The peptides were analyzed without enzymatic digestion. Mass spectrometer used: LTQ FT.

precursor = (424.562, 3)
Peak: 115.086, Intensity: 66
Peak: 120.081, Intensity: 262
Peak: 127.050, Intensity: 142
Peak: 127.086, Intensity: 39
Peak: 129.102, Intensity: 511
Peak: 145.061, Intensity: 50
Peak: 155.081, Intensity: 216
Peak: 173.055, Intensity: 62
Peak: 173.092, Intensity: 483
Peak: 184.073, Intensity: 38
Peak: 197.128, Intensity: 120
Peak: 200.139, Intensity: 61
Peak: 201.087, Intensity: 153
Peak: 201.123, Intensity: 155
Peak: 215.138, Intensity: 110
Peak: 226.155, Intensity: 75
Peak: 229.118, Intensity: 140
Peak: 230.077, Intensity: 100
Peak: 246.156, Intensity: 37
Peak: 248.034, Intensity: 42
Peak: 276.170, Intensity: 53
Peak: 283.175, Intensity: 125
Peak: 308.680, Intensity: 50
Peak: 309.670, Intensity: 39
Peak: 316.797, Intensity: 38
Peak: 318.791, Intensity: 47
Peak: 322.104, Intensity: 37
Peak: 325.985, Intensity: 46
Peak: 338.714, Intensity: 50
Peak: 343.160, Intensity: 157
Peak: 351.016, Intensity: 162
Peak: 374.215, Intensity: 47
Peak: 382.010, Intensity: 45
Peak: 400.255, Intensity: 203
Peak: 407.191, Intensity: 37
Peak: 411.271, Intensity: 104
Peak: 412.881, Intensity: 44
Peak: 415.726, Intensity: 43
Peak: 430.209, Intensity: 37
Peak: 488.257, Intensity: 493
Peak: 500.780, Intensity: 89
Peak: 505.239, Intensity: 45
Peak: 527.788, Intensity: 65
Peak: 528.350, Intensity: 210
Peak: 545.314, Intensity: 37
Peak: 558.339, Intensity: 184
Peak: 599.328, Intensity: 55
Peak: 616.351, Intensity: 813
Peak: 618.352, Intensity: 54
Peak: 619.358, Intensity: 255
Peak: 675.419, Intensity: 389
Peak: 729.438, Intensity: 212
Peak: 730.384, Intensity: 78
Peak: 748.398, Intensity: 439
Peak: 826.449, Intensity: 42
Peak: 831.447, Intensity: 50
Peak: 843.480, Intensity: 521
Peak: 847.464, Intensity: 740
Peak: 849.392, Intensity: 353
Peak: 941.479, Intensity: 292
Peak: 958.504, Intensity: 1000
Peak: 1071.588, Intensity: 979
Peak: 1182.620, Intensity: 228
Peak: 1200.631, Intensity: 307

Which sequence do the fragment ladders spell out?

From precursor m/z 424.562 and charge 3+, the neutral mass comes to 1270.664 Da.

y ions, from the C-terminus, starting at water plus a proton (19.018):
y2 246.156: +227.138 = a gap that could be A + R, or L/I + N, or Q + V
y3 374.215: +128.059 = Q
y4 488.257: +114.042 = N
y5 616.351: +128.094 = K
y6 729.438: +113.087 = L/I
y7 843.480: +114.042 = N
y8 958.504: +115.024 = D
y9 1071.588: +113.084 = L/I
y10 1200.631: +129.043 = E
Remaining mass between the last y ion and MH+: 71.04 = A

The b ladder begins at 1.007 (a proton) and is read from the N-terminus:
b2 201.087: +200.080 = a gap that could be A + E, or C + P
b 1182.620: +981.533 = a gap that this step does not resolve
Between the last b ion and the whole peptide (MH+ - H2O): 71.04 = A

Given the precursor mass, the b ion at 1182.620 and the y ion at 246.156 break bonds that are 156.10 apart: R

The matched peptide reads AEIDNIKNQRA and has a calculated mass of 1270.663 Da. The steps do not tell L from I, so the letters chosen there are not shown by the ladders.

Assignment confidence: almost certain, 99%
Assignments: 173.092 (a(2)); 201.087 (b(2)); 201.123 (int ID-CO); 229.118 (int ID); 230.077 (int DN); 246.156 (y(2)); 308.680 (y(5)^2+); 343.160 (int IDN); 374.215 (y(3)); 488.257 (y(4)); 527.788 (y(9)-NH3^2+); 599.328 (y(5)-NH3); 616.351 (y(5)); 729.438 (y(6)); 826.449 (y(7)-NH3); 843.480 (y(7)); 941.479 (y(8)-NH3); 958.504 (y(8)); 1071.588 (y(9)); 1182.620 (b(10)); 1200.631 (y(10))